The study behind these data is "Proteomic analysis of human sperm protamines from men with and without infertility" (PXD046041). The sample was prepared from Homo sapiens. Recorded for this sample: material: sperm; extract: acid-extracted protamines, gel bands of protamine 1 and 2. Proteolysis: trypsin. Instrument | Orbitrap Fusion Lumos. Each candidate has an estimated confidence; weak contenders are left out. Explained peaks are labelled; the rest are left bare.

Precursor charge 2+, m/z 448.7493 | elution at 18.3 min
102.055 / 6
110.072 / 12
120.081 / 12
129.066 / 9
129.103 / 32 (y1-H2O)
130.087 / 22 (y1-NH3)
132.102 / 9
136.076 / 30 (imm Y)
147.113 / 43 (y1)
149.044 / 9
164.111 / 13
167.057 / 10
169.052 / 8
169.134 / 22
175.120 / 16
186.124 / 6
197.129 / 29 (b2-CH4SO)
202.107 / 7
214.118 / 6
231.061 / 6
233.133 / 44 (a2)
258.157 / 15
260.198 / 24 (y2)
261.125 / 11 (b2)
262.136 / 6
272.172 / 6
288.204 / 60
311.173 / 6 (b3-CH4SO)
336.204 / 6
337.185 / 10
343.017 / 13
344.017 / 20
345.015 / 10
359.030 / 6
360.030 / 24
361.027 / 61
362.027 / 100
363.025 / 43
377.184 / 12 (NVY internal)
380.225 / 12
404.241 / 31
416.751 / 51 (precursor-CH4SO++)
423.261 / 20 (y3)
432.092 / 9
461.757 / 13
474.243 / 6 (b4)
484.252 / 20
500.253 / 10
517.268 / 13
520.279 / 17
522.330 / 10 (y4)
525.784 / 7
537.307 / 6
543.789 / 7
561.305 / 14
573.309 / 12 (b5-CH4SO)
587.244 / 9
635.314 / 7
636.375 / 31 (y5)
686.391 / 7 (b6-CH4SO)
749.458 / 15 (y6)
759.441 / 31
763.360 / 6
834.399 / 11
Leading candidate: M[Oxidation]LNVYLK 0.99
Calculated monoisotopic mass: 895.4837 Da
Intensity explained: 35%
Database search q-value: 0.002
Taxon: Homo sapiens
Order taken from the database: none